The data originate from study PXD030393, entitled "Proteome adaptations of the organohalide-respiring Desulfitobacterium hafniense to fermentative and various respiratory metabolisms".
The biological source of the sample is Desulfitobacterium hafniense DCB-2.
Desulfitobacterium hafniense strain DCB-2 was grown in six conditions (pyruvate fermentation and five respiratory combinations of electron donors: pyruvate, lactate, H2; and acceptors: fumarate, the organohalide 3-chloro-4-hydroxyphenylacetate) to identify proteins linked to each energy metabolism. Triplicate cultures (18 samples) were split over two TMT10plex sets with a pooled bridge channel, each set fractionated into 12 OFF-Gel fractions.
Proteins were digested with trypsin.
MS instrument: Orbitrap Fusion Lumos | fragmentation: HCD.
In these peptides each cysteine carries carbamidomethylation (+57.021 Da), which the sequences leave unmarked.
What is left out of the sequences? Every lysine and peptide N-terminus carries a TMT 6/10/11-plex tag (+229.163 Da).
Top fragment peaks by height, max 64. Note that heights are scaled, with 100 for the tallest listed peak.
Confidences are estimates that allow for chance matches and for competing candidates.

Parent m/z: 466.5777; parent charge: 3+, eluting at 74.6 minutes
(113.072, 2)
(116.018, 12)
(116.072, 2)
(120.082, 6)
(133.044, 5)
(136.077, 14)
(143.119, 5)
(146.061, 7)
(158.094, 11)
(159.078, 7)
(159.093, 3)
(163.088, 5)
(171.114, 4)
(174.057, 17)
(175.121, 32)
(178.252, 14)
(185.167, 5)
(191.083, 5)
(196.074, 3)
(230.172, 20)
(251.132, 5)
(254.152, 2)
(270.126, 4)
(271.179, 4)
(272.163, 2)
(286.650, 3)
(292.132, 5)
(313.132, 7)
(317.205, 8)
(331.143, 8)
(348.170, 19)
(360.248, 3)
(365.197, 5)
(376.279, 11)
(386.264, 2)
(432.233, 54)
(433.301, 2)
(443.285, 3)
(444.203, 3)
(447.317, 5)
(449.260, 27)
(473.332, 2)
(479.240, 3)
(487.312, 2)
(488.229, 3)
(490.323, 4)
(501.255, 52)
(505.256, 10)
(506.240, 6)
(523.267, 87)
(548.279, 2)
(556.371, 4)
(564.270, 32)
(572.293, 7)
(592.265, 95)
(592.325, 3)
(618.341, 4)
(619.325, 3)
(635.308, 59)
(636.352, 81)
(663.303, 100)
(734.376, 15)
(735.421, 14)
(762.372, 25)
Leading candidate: SDCAVIGTW(+3.99)R (probable)
Mods: oxidation to kynurenine on W9
Calculated monoisotopic mass: 1396.6972 Da
Cleavages seen: 8 of 9
Observed mass: 1396.711 Da
Order taken from the database: G7-T8
Fragment assignments:
(113.072, 2) ?
(116.018, 12) ?
(116.072, 2) ?
(120.082, 6) ?
(133.044, 5) imm C(cam)
(136.077, 14) ?
(143.119, 5) internal AV-CO
(146.061, 7) ?
(158.094, 11) y1-NH3
(159.078, 7) internal GT
(159.093, 3) imm W
(163.088, 5) ?
(171.114, 4) internal AV
(174.057, 17) ?
(175.121, 32) y1
(178.252, 14) ?
(185.167, 5) ?
(191.083, 5) ?
(196.074, 3) ?
(230.172, 20) intact tag
(251.132, 5) ?
(254.152, 2) internal IGT-H2O
(270.126, 4) ?
(271.179, 4) ?
(272.163, 2) internal IGT
(286.650, 3) ?
(292.132, 5) internal TW(+3.99)
(313.132, 7) ?
(317.205, 8) b1
(331.143, 8) ?
(348.170, 19) y2-NH3
(360.248, 3) ?
(365.197, 5) y2
(376.279, 11) ?
(386.264, 2) ?
(432.233, 54) b2
(433.301, 2) ?
(443.285, 3) ?
(444.203, 3) ?
(447.317, 5) ?
(449.260, 27) ?
(473.332, 2) ?
(479.240, 3) ?
(487.312, 2) ?
(488.229, 3) ?
(490.323, 4) ?
(501.255, 52) ?
(505.256, 10) y4-H2O
(506.240, 6) y4-NH3
(523.267, 87) y4
(548.279, 2) ?
(556.371, 4) ?
(564.270, 32) a3
(572.293, 7) ?
(592.265, 95) b3
(592.325, 3) ?
(618.341, 4) y5-H2O
(619.325, 3) y5-NH3
(635.308, 59) a4
(636.352, 81) y5
(663.303, 100) b4
(734.376, 15) a5
(735.421, 14) y6
(762.372, 25) b5